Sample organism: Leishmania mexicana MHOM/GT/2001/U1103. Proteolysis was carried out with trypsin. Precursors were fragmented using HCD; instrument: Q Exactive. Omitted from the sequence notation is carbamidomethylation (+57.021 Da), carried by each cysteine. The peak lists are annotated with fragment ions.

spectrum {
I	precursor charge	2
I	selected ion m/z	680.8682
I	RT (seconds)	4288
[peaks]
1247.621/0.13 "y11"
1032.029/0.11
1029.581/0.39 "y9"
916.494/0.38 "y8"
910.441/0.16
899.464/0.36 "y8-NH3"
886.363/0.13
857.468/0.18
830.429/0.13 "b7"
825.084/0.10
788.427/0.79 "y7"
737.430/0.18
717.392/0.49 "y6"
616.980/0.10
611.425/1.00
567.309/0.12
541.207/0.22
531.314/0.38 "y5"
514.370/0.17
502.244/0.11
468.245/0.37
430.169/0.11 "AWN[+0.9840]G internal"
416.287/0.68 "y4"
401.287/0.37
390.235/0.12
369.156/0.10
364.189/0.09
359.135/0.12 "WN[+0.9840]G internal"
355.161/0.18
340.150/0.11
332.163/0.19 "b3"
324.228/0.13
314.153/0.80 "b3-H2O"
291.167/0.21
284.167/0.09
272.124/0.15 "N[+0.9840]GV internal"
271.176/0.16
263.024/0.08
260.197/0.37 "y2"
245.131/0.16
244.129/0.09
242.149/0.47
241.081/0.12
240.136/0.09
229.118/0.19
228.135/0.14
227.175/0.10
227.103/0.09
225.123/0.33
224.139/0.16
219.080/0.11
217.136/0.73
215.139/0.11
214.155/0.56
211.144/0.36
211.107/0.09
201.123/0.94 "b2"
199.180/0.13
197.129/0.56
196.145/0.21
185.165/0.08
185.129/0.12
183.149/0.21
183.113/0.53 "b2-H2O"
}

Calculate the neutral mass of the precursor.
M = (m/z − 1.00728) × 2 = 1359.722 Da.

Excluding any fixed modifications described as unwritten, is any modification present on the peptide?
Yes. To be listed: deamidation on N8.

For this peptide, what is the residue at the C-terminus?
Residue: lysine (K).

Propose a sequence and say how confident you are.
LSMLQAWN[+0.9840]GVLK
Probability: 0.99
Other possibilities: none close

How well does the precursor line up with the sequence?
The mass error is -0.2 ppm, as the calculated m/z is 680.8683.

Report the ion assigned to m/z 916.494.
It is y8 at m/z 916.494: the last 8 residues (QAWNGVLK), charge 1+.

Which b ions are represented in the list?
b2, b3 and b7.